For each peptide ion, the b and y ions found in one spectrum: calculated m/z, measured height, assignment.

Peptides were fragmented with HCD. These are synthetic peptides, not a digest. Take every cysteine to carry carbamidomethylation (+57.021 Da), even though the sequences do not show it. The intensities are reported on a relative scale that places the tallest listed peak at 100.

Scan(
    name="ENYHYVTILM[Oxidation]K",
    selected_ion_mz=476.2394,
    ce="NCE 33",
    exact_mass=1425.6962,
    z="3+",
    peaks=[(147.1128,30,"y1"),(204.1198,2,"y3++"),(244.0928,5,"b2"),(260.6618,5,"y4++"),(294.1482,72,"y2"),(407.2323,100,"y3"),(510.7810,12,"y8++"),(520.3163,41,"y4"),(544.2150,10,"b4"),(592.3126,7,"y9++"),(621.3640,49,"y5"),(649.3341,4,"y10++"),(707.2784,6,"b5"),(720.4324,5,"y6"),(806.3468,2,"b6"),(883.4957,8,"y7"),(907.3945,2,"b7")]
)

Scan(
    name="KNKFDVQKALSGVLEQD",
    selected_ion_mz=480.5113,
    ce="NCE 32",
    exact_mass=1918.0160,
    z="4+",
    peaks=[(134.0448,73,"y1"),(262.1034,7,"y2"),(371.2401,6,"b3"),(439.5822,4,"b12+++"),(472.6050,3,"b13+++"),(494.7823,3,"b8++"),(518.3085,6,"b4"),(530.2877,7,"y10++"),(530.3009,7,"b9++"),(586.8430,11,"b10++"),(630.3589,7,"b11++"),(633.3355,6,"b5"),(658.8697,45,"b12++"),(708.4039,100,"b13++"),(732.4039,9,"b6"),(764.9459,19,"b14++"),(860.4625,12,"b7"),(988.5574,5,"b8"),(1059.5946,5,"b9"),(1172.6786,4,"b10"),(1259.7107,3,"b11")]
)

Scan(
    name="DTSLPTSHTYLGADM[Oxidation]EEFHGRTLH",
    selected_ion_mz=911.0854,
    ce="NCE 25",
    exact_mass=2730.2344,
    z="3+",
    peaks=[(156.0768,28,"y1"),(217.0819,5,"b2"),(269.1608,2,"y2"),(304.1139,16,"b3"),(360.6986,4,"y6++"),(417.1980,8,"b4"),(434.2328,5,"y7++"),(498.7541,2,"y8++"),(526.3096,1,"y4"),(563.2755,2,"y9++"),(583.3311,10,"y5"),(615.2985,1,"b6"),(636.7932,9,"y10++"),(637.3066,4,"b12++"),(694.3066,4,"y11++"),(702.3304,1,"b7"),(720.3900,5,"y6"),(758.3359,8,"y13++"),(814.8779,4,"y14++"),(839.3893,17,"b8"),(867.4584,6,"y7"),(896.4096,10,"y15++"),(946.9334,10,"y16++"),(996.5010,2,"y8"),(1015.4629,10,"y17++"),(1058.9789,7,"y18++"),(1074.9625,4,"b19++"),(1103.5004,2,"b10"),(1109.5027,7,"y19++"),(1125.5436,2,"y9"),(1158.0292,100,"y20++"),(1214.5712,3,"y21++"),(1216.5845,2,"b11"),(1258.0872,2,"y22++"),(1288.5897,11,"b23++")]
)

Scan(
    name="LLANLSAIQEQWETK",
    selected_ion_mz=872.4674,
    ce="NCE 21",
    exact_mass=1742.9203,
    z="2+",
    peaks=[(147.1128,15,"y1"),(227.1754,33,"b2"),(248.1605,25,"y2"),(298.2125,19,"b3"),(377.2031,24,"y3"),(412.2554,38,"b4"),(525.3395,45,"b5"),(563.2824,29,"y4"),(612.3715,13,"b6"),(683.4086,17,"b7"),(691.3409,23,"y5"),(723.8648,16,"y12++"),(759.3834,28,"y13++"),(796.4927,17,"b8"),(820.3835,28,"y6"),(948.4421,65,"y7"),(1053.5939,7,"b10"),(1061.5262,52,"y8"),(1132.5634,44,"y9"),(1181.6525,8,"b11"),(1219.5953,100,"y10"),(1332.6794,18,"y11"),(1446.7223,15,"y12"),(1517.7594,14,"y13")]
)

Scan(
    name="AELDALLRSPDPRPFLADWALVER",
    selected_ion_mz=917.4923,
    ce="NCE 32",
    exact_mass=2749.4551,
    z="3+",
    peaks=[(175.1190,2,"y1"),(201.0870,1,"b2"),(403.2299,1,"y3"),(429.1980,1,"b4"),(500.2351,1,"b5"),(613.3192,1,"b6"),(658.8535,1,"y11++"),(717.8886,1,"b13++"),(726.4033,1,"b7"),(773.4304,5,"y6"),(785.4304,100,"y13++"),(882.5043,1,"b8"),(888.4574,1,"y7"),(959.4945,1,"y8"),(969.5364,1,"b9"),(989.5233,1,"b18++"),(1072.5786,1,"y9"),(1181.6161,41,"b11"),(1316.6997,4,"y11")]
)